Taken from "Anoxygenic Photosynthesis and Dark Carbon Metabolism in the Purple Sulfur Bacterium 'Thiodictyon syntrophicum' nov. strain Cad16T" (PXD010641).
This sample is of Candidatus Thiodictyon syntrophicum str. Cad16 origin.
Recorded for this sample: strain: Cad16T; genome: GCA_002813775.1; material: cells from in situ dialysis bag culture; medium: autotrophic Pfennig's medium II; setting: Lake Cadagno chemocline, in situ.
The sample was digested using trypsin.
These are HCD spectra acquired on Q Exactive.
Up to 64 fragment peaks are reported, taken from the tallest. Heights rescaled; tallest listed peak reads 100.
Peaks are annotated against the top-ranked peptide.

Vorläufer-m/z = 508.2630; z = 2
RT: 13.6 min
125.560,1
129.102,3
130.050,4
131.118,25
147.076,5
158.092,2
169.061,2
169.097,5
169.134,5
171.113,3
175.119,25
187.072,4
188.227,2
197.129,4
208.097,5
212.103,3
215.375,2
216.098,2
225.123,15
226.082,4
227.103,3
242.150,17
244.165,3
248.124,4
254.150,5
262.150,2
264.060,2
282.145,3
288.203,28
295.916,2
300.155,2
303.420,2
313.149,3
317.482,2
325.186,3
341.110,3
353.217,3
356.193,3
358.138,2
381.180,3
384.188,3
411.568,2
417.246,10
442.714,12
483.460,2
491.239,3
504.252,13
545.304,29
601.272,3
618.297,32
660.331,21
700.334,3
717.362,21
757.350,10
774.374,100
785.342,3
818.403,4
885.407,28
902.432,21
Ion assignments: y1-17 158.092, y1 175.119, b2-17 225.123, b2 242.150, y2 288.203, b3 356.193, int. QND 358.138, y3 417.246, y7-18^2+ 442.714, y4 545.304, y5 660.331, y6-17 757.350, y6 774.374, y7-17 885.407, y7 902.432
Hits:
* IQNDQELR | firm, 99%
Chemical formula: C41H70N14O16
Theoretical neutral mass: 1014.5094 Da
Mass error: +2.0 ppm
Cleavages seen: 7 of 7
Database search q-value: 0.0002
Source protein: Uncharacterized protein (THSYN_28130, A0A2K8UFV0)
Protein positions: 4-11
Species: Candidatus Thiodictyon
Stretches of unproven order: none